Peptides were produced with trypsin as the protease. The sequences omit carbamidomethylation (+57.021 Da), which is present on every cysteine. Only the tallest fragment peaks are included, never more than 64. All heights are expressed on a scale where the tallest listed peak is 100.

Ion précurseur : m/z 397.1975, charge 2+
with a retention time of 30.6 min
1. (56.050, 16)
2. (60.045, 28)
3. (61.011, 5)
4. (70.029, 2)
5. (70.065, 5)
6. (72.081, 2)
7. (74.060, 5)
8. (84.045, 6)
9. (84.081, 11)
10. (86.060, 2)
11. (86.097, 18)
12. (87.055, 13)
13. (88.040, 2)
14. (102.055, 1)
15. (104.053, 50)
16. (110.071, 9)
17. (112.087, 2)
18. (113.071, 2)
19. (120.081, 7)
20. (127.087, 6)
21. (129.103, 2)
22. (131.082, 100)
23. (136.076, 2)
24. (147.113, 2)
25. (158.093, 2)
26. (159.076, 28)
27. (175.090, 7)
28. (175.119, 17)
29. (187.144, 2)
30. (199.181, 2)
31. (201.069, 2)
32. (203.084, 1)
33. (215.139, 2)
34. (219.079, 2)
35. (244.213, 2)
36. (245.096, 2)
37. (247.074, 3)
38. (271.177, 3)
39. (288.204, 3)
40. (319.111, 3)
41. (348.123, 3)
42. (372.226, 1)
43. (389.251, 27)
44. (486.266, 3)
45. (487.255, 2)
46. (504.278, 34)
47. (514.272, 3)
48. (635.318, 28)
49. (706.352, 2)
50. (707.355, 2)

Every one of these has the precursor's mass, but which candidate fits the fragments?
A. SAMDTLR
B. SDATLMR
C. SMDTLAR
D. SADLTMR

A. Matching the b and y ions to the spectrum gives 7 for A, 2 for B, 3 for C and 4 for D.

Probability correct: 99%
Fragment annotation: 131.082 a2, 104.053 immonium M, 504.278 y4, 635.318 y5, 60.045 a1, 159.076 b2, 389.251 y3, 86.097 immonium L/I, 175.119 y1, 175.090 internal AM-CO, 74.060 immonium T, 288.204 y2, 271.177 y2-NH3, 486.266 y4-H2O, 247.074 internal MD, 348.123 internal MDT, 158.093 y1-NH3, 187.144 internal TL-CO, 219.079 internal MD-CO, 112.087 immonium R-NH3, 487.255 y4-NH3, 706.352 y6, 88.040 immonium D, 215.139 internal TL, 372.226 y3-NH3, 203.084 internal AM